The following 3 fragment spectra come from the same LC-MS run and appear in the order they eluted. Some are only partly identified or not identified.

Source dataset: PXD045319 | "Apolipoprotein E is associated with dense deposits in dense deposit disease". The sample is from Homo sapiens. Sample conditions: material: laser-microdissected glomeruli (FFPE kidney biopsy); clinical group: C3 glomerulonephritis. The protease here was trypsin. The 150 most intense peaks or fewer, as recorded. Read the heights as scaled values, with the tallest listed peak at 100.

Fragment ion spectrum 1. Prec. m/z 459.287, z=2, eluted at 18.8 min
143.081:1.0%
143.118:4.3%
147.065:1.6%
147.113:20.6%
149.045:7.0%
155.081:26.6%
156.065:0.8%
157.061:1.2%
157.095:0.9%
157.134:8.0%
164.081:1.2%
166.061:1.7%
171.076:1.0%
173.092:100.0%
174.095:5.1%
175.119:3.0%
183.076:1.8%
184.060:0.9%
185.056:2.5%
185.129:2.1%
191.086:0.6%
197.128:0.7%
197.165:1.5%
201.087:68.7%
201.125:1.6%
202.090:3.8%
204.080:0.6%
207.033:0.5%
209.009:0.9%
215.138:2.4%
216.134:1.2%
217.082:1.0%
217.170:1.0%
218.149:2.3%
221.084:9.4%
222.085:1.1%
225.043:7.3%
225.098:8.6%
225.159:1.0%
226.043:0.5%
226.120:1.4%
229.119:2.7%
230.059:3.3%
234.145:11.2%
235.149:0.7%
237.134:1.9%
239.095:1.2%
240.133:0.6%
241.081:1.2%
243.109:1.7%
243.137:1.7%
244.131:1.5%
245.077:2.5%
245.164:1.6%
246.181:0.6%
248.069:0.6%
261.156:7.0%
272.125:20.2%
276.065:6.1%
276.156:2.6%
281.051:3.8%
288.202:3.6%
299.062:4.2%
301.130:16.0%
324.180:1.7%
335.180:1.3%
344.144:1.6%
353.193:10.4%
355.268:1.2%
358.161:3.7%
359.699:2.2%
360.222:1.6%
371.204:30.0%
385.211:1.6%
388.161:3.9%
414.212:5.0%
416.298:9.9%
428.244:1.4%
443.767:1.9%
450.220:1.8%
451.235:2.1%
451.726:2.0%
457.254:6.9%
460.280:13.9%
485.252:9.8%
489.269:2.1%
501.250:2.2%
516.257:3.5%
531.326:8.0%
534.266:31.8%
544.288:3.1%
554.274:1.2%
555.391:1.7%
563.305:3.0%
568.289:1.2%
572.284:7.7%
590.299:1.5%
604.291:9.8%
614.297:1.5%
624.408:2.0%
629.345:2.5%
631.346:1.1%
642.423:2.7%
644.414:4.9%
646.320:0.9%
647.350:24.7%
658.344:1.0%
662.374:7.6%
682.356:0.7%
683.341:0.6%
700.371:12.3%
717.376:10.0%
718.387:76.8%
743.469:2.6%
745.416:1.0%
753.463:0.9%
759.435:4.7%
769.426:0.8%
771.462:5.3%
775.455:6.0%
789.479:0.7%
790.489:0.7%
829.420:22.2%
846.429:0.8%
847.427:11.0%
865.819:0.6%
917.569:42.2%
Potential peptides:
1) K(+14.02)LVLSSEK (possible)
Peak labels: 147.113 = y1+, 276.156 = y2+, 450.220 = y4+, 563.305 = y5+, 662.374 = y6+, 775.455 = y7+, 355.268 = b3+, 555.391 = b5+, 642.423 = b6+, 771.462 = b7+, 624.408 = b6-H2O+, 743.469 = a7+, 917.569 = precursor+

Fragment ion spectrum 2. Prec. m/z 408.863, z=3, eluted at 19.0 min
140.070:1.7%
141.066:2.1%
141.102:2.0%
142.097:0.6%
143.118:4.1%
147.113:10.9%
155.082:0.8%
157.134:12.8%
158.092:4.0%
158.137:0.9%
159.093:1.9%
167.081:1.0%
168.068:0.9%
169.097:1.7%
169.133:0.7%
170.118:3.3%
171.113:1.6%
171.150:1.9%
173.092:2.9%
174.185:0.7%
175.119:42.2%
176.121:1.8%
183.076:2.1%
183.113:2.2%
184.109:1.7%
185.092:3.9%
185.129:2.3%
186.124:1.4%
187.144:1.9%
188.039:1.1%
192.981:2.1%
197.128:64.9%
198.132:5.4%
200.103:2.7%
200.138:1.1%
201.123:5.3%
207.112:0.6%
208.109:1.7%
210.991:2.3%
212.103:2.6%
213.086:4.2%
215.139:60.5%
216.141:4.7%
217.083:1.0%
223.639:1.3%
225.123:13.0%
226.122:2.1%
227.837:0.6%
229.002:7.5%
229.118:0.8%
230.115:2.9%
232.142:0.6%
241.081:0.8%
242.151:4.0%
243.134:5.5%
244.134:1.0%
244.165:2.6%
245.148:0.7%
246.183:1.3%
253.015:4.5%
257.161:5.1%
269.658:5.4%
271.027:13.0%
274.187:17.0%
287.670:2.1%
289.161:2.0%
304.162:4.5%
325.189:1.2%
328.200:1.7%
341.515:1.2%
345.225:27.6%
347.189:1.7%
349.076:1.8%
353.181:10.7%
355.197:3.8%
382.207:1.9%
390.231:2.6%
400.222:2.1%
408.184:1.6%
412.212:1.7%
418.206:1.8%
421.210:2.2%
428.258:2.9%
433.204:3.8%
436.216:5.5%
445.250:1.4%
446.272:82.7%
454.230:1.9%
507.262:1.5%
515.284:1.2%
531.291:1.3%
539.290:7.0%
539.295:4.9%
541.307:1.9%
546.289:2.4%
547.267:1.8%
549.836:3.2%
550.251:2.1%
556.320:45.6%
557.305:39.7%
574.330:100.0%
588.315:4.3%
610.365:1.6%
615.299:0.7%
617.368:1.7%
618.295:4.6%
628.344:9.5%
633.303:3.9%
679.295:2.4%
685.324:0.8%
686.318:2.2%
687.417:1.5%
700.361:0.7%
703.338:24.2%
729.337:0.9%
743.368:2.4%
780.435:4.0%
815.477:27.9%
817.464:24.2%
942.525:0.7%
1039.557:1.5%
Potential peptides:
1) K(+14.02)YDEELEER (possible)
Peak labels: 175.119 = y1+, 304.162 = y2+, 433.204 = y3+, 546.289 = y4+, 421.210 = b3+, 550.251 = b4+, 679.295 = b5+, 158.092 = y1-NH3+, 176.121 = y1+ iso1

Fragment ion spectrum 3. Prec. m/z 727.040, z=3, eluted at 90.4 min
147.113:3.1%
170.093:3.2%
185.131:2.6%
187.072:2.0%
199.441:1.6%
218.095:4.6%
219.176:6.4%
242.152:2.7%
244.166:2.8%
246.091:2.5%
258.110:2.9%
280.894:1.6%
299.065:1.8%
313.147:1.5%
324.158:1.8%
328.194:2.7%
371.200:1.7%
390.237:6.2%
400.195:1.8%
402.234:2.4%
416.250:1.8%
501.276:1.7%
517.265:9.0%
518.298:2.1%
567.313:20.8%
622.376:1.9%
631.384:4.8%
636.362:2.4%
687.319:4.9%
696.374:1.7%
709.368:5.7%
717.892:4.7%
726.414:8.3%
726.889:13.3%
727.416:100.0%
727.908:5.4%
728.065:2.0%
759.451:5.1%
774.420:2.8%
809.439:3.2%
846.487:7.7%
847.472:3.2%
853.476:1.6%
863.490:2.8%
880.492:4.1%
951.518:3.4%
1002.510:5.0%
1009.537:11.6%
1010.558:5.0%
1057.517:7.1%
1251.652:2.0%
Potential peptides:
1) NMAEQIIQEIYSQIQSK(+27.99)K (probable)
Backbone bonds with an ion: 11 of 17
Peak labels: 147.113 = y1+, 390.237 = y3+, 518.298 = y4+, 631.384 = y5+, 759.451 = y6+, 846.487 = y7+, 1009.537 = y8+, 1251.652 = y10+, 246.091 = b2+, 687.319 = b6+, 1057.517 = b9+, 501.276 = y4-NH3+, 218.095 = a2+